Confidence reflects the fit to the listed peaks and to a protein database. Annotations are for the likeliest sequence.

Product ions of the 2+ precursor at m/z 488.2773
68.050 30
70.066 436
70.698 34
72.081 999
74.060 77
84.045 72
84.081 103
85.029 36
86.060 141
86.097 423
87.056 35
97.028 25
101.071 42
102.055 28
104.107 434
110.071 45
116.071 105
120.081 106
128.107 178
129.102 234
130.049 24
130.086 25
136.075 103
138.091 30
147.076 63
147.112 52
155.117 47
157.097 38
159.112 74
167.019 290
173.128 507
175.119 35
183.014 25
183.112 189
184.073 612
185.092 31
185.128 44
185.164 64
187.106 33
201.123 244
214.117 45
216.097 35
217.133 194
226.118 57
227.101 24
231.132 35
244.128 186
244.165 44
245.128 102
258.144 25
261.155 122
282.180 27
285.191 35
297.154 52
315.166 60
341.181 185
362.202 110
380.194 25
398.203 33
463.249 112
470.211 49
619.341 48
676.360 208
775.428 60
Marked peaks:
  72.081 V immonium
  74.060 T immonium
  84.081 K-17 immonium
  87.056 N immonium
  129.102 y1-18
  130.086 y1-17
  147.112 y1
  173.128 a2
  183.112 b2-18
  201.123 b2
  214.117 VGG internal
  244.128 y2-17
  258.144 TVG internal
  261.155 y2
  282.180 b3-18
  315.166 TVGG internal
  362.202 y3
  463.249 y4
  619.341 y6
  676.360 y7
  775.428 y8
Possible peptides:
* VTVGGVTTNK, probability 99%
Modifications: none; Elemental formula: C41H74N12O15; Calculated monoisotopic mass: 974.5397 Da; Explained intensity: 43%; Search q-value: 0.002; Neutral mass: 974.540 Da; Specificity: one end was not made by the enzyme; Order not fixed by the main ion series: V1-T2, G5-V6

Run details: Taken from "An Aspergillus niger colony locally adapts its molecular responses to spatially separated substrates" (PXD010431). The sample was sourced from Aspergillus niger. The study asks whether a single Aspergillus niger colony adapts its molecular responses locally when different parts of it grow on spatially separated carbon substrates (glucose, wheat bran, sugar beet pulp). Colony sections were profiled by transcriptomics, proteomics and metabolomics; this dataset holds a proteomics run. Experimental condition: extract: tryptic peptides. Peptides were produced with trypsin as the protease. The instrument in this experiment was Q Exactive.